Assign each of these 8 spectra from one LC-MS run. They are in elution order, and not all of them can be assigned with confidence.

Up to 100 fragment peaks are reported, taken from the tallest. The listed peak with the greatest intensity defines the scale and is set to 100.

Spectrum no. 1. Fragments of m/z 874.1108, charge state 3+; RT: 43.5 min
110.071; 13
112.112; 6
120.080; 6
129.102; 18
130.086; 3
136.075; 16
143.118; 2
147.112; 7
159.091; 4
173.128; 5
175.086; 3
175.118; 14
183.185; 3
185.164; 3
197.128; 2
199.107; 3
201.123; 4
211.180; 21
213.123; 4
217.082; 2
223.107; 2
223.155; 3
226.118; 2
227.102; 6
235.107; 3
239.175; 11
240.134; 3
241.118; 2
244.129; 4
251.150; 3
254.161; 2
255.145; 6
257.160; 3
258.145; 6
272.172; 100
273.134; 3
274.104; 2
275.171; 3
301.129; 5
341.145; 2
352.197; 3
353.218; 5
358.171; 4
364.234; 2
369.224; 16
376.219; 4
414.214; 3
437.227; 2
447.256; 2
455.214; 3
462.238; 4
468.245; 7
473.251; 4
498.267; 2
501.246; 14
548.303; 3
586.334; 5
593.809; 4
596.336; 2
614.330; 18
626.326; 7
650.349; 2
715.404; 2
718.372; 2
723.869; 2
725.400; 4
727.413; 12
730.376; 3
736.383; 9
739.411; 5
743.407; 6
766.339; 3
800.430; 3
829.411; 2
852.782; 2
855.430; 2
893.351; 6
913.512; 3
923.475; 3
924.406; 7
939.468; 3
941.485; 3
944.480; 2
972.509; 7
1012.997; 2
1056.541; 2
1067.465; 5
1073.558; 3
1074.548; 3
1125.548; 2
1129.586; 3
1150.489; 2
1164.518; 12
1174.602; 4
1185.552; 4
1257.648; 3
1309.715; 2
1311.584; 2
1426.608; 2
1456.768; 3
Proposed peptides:
* [Delta:H(2)C(2)]-VLNDKFGITDGLM[Oxidation]TTVHSTTATQK (prob. 85%)
Peak identities:
imm(H): 110.071
imm(F): 120.080
y(1)-H2O: 129.102
y(1)-NH3: 130.086
y(1): 147.112
a(2): 211.180
b(2): 239.175
y(2)-H2O: 257.160
y(2)-NH3: 258.145
internal TDG: 274.104
y(2): 275.171
b(3): 353.218
internal NDK: 358.171
y(3): 376.219
y(8)²⁺: 437.227
y(4): 447.256
b(4): 468.245
y(5): 548.303
b(11)²⁺: 593.809
b(5): 596.336
b(12)²⁺: 650.349
y(7)-H2O: 718.372
b(13)²⁺: 723.869
b(6)-H2O: 725.400
y(7): 736.383
b(6): 743.407
b(7): 800.430
precursor-CH4SO³⁺: 852.782
y(8)-H2O: 855.430
b(8): 913.512
y(18)²⁺: 939.468
y(9): 972.509
y(19)²⁺: 1012.997
y(10): 1073.558
y(21)-H2O²⁺: 1125.548
b(10): 1129.586
y(11): 1174.602
y(12)-CH4SO: 1257.648

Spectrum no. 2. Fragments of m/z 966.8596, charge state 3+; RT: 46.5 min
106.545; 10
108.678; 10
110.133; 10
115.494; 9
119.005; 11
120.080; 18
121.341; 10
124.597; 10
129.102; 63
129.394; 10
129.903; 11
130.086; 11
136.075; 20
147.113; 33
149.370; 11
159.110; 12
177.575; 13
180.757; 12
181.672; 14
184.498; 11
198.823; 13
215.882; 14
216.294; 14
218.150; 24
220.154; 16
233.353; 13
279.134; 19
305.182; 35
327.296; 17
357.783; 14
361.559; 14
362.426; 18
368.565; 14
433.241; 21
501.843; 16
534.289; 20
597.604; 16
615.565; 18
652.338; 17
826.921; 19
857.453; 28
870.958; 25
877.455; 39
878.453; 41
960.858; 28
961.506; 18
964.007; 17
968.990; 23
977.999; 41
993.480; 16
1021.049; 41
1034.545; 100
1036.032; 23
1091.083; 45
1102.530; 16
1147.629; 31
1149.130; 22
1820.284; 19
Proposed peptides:
* RPFIVEDERGNVIE[Methyl]ANTLIIATGASAK (prob. 20%)
* RPFIVEDE[Methyl]RGNVIEANTLIIATGASAK (prob. 15%)
Peak identities (top candidate):
imm(F): 120.080
y(1)-H2O: 129.102
y(1)-NH3: 130.086
y(1): 147.113
y(2): 218.150
y(3): 305.182
y(5): 433.241
y(6): 534.289
b(7): 857.453
precursor-H2O³⁺: 960.858
b(17)-H2O²⁺: 968.990
b(17)²⁺: 977.999
b(18)²⁺: 1034.545
b(19)²⁺: 1091.083
b(20)²⁺: 1147.629

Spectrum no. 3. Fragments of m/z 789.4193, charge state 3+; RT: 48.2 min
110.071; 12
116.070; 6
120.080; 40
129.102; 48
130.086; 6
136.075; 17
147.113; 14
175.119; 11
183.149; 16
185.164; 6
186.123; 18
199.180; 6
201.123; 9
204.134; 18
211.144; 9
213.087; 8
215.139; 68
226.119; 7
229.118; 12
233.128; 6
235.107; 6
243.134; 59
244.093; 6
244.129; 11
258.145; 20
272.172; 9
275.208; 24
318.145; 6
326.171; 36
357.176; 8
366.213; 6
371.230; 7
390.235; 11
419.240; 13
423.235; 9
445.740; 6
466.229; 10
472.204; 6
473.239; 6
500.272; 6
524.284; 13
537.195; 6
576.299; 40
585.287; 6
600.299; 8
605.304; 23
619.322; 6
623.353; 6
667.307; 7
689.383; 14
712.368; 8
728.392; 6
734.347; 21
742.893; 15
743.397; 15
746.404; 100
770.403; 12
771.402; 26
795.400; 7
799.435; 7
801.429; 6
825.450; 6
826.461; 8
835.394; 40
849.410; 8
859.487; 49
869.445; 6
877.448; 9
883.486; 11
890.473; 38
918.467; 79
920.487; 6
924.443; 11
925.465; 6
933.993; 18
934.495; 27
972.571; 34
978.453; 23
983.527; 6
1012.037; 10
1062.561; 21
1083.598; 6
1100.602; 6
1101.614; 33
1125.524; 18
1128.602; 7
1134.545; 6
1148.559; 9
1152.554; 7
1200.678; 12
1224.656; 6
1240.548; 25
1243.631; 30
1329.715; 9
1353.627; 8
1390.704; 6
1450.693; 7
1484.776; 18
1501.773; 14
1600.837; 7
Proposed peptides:
* IETGVIH[Oxidation]VGDEVELLGLGEDKK (prob. 75%)
Peak identities:
imm(H): 110.071
y(1)-H2O: 129.102
y(1)-NH3: 130.086
y(1): 147.113
internal EV-CO: 201.123
a(2): 215.139
internal EV: 229.118
b(2): 243.134
internal DK: 244.129
internal TGV: 258.145
y(2): 275.208
b(3)-H2O: 326.171
internal GLGE: 357.176
internal VIH[Oxidation]: 366.213
internal TGVI: 371.230
y(3): 390.235
internal GVIH[Oxidation]: 423.235
b(5): 500.272
y(5): 576.299
y(6): 689.383
y(7)-H2O: 728.392
y(7): 746.404
y(8): 859.487
y(16)²⁺: 877.448
y(17)²⁺: 933.993
y(17)²⁺ iso1: 934.495
y(9): 972.571
y(18)²⁺: 983.527
y(19)²⁺: 1012.037
y(20)²⁺: 1062.561
y(10)-H2O: 1083.598
y(10): 1101.614
b(11)-H2O: 1148.559
y(11): 1200.678
y(12): 1329.715
y(14): 1501.773
y(15): 1600.837

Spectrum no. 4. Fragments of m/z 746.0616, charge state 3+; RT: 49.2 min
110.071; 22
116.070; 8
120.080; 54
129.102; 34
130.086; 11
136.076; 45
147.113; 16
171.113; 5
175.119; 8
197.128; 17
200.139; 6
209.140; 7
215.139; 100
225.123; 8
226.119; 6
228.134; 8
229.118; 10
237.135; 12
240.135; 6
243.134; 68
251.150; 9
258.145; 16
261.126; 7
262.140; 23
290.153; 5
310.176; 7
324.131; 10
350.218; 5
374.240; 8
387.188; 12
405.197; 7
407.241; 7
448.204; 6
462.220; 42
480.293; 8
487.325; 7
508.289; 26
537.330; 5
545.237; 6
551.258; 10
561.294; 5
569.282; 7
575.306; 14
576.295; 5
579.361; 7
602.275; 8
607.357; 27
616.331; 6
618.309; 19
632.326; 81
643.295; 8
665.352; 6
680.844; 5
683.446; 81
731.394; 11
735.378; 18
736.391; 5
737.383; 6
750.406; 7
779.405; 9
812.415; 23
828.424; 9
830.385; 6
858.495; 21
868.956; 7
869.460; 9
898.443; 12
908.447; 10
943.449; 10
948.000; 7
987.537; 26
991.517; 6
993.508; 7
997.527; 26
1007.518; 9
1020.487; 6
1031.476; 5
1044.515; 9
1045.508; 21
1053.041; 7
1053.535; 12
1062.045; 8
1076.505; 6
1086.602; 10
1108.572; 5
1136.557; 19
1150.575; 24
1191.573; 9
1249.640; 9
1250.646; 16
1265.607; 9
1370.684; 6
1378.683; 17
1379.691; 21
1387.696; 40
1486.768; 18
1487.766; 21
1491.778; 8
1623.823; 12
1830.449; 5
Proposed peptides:
* IETGVIHVGDEVELLGLGE[Methyl]DK (prob. 85%)
Peak identities:
imm(H): 110.071
y(1)-H2O: 129.102
y(1)-NH3: 130.086
y(1): 147.113
internal LG: 171.113
internal HV-CO: 209.140
a(2): 215.139
b(2)-H2O: 225.123
internal GLG: 228.134
internal EV: 229.118
internal HV: 237.135
internal TGV-H2O: 240.135
b(2): 243.134
internal IH: 251.150
internal TGV: 258.145
y(2): 262.140
internal VIH: 350.218
y(3)-H2O: 387.188
y(3): 405.197
internal GVIH: 407.241
y(4): 462.220
y(5): 575.306
y(6): 632.326
y(19)³⁺: 665.352
b(13)-H2O²⁺: 680.844
y(14)-NH3²⁺: 735.378
b(14)-H2O²⁺: 737.383
b(7): 750.406
y(15)²⁺: 812.415
y(8): 858.495
y(16)²⁺: 868.956
y(16)²⁺ iso1: 869.460
y(9): 987.537
y(19)²⁺: 997.527
y(20)-H2O²⁺: 1053.041
y(20)-NH3²⁺: 1053.535
y(20)²⁺: 1062.045
y(10): 1086.602
b(11): 1150.575
b(12): 1249.640
y(13)-NH3: 1370.684
b(13): 1378.683
b(13) iso1: 1379.691
y(13): 1387.696
y(14): 1486.768
y(14) iso1: 1487.766
b(14): 1491.778
y(15): 1623.823

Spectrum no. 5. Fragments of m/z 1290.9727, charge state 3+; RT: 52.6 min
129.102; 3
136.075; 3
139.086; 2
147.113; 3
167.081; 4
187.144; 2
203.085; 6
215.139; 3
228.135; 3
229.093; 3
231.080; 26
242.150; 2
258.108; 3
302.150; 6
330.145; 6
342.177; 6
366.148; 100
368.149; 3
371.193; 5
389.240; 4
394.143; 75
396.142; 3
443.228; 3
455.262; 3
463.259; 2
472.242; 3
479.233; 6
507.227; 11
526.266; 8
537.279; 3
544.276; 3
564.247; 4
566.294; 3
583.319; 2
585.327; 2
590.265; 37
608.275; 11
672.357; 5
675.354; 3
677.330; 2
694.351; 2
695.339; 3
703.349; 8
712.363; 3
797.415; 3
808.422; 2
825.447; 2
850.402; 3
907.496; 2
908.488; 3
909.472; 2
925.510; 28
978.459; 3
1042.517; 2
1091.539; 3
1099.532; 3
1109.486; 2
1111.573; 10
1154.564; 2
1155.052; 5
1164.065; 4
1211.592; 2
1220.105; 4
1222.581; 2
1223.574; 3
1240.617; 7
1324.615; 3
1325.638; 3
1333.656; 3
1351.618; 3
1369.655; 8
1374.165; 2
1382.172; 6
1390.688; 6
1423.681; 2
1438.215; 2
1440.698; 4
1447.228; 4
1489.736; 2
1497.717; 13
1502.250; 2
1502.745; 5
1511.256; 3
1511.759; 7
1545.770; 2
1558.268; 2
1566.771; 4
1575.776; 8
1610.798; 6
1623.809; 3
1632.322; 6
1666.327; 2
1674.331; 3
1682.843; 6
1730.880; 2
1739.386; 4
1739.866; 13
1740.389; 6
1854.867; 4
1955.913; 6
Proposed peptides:
* [Delta:H(2)C(2)]-M[Oxidation]GYLTIEQINNILQNKTDELGAEEGEPRPADIEK (prob. 90%)
Peak identities:
y(1)-H2O: 129.102
imm(Y): 136.075
y(1): 147.113
b(2)-CH4SO: 167.081
internal LT-CO: 187.144
a(2): 203.085
internal LT: 215.139
internal IN: 228.135
internal NN: 229.093
b(2): 231.080
internal QI: 242.150
internal EQ: 258.108
b(3)-CH4SO: 330.145
internal INN: 342.177
a(3): 366.148
internal IEQ: 371.193
y(3): 389.240
b(3): 394.143
b(4)-CH4SO: 443.228
internal INNI: 455.262
y(8)²⁺: 463.259
internal TIEQ: 472.242
a(4): 479.233
b(4): 507.227
internal PRPAD: 537.279
b(5)-CH4SO: 544.276
b(5)-H2O: 590.265
b(5): 608.275
y(6): 672.357
b(6)-H2O: 703.349
b(7): 850.402
y(8)-H2O: 907.496
y(8)-NH3: 908.488
y(8): 925.510
b(8): 978.459
y(19)²⁺: 1042.517
b(9): 1091.539
y(20)²⁺: 1099.532
y(10): 1111.573
y(21)-H2O²⁺: 1154.564
y(21)-NH3²⁺: 1155.052
y(22)-NH3²⁺: 1211.592
y(22)²⁺: 1220.105
y(11): 1240.617
y(24)²⁺: 1333.656
y(12): 1369.655
y(25)-NH3²⁺: 1382.172
y(25)²⁺: 1390.688
y(13)-NH3: 1423.681
y(26)-H2O²⁺: 1438.215
y(13): 1440.698
y(26)²⁺: 1447.228
y(14): 1497.717
y(27)-H2O²⁺: 1502.250
y(27)-NH3²⁺: 1502.745
y(27)²⁺: 1511.256
y(27)²⁺ iso1: 1511.759
y(28)-H2O²⁺: 1566.771
y(28)²⁺: 1575.776
y(15): 1610.798
y(29)-NH3²⁺: 1623.809
y(29)²⁺: 1632.322
y(30)-NH3²⁺: 1674.331
y(30)²⁺: 1682.843
y(31)-NH3²⁺: 1730.880
y(31)²⁺: 1739.386
y(17): 1854.867
y(18): 1955.913

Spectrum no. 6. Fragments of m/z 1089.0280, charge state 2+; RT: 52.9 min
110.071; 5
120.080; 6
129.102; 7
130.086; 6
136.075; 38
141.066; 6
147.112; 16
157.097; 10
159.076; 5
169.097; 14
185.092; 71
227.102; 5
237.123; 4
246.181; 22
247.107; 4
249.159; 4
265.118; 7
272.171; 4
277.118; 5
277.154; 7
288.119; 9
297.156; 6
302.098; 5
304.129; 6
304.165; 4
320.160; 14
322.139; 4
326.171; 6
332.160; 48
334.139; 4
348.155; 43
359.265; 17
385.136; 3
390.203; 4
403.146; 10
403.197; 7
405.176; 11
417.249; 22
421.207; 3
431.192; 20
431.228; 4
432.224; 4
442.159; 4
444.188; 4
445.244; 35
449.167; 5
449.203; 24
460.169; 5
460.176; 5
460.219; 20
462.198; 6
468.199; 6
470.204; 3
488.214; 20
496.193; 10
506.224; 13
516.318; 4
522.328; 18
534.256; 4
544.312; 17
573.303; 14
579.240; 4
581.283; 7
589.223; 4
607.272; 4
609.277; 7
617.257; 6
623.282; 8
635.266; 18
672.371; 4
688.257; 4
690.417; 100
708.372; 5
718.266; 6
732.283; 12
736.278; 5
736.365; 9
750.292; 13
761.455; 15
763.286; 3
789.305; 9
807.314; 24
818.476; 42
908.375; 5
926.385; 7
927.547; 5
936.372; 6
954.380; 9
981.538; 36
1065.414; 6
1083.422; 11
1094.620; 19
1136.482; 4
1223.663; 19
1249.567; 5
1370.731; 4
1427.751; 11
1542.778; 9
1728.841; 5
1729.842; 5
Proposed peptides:
* [Delta:H(2)C(2)]-TGYTGEDGFELYGAPAYIVK (prob. 80%)
Peak identities:
imm(F): 120.080
y(1)-H2O: 129.102
y(1)-NH3: 130.086
imm(Y): 136.075
internal TG-H2O: 141.066
y(1): 147.112
a(2): 157.097
internal TG: 159.076
internal AP: 169.097
b(2): 185.092
internal YT-CO: 237.123
y(2): 246.181
internal YT-H2O: 247.107
internal LY-CO: 249.159
internal YT: 265.118
internal FE: 277.118
internal LY: 277.154
internal TGE: 288.119
internal GAPA: 297.156
internal GED: 302.098
internal GYT-H2O: 304.129
a(3): 320.160
internal GYT: 322.139
internal PAY: 332.160
internal GFE: 334.139
b(3): 348.155
y(3): 359.265
internal FEL: 390.203
internal TGED: 403.146
internal APAY: 403.197
a(4): 421.207
b(4)-H2O: 431.192
internal PAYI: 445.244
internal EDGF: 449.167
b(4): 449.203
b(5)-H2O: 488.214
b(5): 506.224
y(4): 522.328
internal PAYIV: 544.312
a(6): 607.272
b(6)-H2O: 617.257
b(6): 635.266
y(6): 690.417
b(7)-H2O: 732.283
b(7): 750.292
y(7): 761.455
b(8)-H2O: 789.305
b(8): 807.314
y(8): 818.476
a(9): 926.385
b(9)-H2O: 936.372
b(9): 954.380
y(9): 981.538
b(10)-H2O: 1065.414
b(10): 1083.422
y(10): 1094.620
y(11): 1223.663
y(12): 1370.731
y(13): 1427.751
y(14): 1542.778
y(16): 1728.841
y(16) iso1: 1729.842

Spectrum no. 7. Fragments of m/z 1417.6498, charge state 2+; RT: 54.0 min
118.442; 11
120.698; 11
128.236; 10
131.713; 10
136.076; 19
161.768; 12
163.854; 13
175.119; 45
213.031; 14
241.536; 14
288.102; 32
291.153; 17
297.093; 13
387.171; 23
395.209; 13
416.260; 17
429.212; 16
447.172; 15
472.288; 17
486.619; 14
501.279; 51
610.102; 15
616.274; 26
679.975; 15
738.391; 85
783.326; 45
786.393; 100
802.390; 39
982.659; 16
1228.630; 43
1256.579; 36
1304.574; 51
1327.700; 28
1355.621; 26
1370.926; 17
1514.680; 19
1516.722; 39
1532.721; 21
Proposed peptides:
* [Acetyl]-NMVTGAAQM[Oxidation]DGAILVC[Carbamidomethyl]AATDGPMPQTR (prob. 35%)
Peak identities:
y(1): 175.119
b(2): 288.102
b(3): 387.171
y(4): 501.279
b(6): 616.274
y(7): 786.393
y(12): 1304.574
y(14): 1516.722

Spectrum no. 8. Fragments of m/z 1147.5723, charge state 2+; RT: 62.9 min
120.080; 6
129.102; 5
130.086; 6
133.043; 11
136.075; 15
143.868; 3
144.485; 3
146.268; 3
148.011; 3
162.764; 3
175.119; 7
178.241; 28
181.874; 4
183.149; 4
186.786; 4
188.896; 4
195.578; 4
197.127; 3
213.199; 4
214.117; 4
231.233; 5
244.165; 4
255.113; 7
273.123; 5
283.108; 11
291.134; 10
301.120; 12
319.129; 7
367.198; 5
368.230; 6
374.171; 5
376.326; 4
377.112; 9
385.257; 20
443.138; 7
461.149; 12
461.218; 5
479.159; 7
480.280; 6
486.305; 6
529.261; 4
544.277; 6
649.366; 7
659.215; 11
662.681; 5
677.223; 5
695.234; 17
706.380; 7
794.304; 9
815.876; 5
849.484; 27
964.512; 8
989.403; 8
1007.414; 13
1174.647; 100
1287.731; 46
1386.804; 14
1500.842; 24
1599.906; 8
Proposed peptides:
* [Acetyl]-EFC[Carbamidomethyl]TDVNVLPIDSIYTPIR (prob. 75%)
Peak identities:
imm(F): 120.080
imm(C(cam)): 133.043
imm(Y): 136.075
y(1): 175.119
internal VN: 214.117
a(2): 291.134
b(2)-H2O: 301.120
b(2): 319.129
y(3)-NH3: 368.230
internal C[Carbamidomethyl]TD: 377.112
y(3): 385.257
b(3)-H2O: 461.149
b(3): 479.159
y(4): 486.305
y(5): 649.366
b(5)-H2O: 677.223
b(5): 695.234
b(6): 794.304
y(7): 849.484
y(8): 964.512
b(8)-H2O: 989.403
b(8): 1007.414
y(10): 1174.647
y(11): 1287.731
y(12): 1386.804
y(13): 1500.842
y(14): 1599.906

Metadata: This sample is of Prevotella intermedia ATCC 25611 = DSM 20706 origin. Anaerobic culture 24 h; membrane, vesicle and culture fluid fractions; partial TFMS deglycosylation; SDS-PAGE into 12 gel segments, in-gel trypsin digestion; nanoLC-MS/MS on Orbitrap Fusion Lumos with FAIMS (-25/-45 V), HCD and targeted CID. Experimental condition: strain: ATCC 25611; medium: brain-heart infusion and tryptic soy broth with hemin, vitamin K and cysteine; time: 24 h growth. Digestion enzyme: trypsin. Tandem mass spectra were obtained on Orbitrap Fusion Lumos.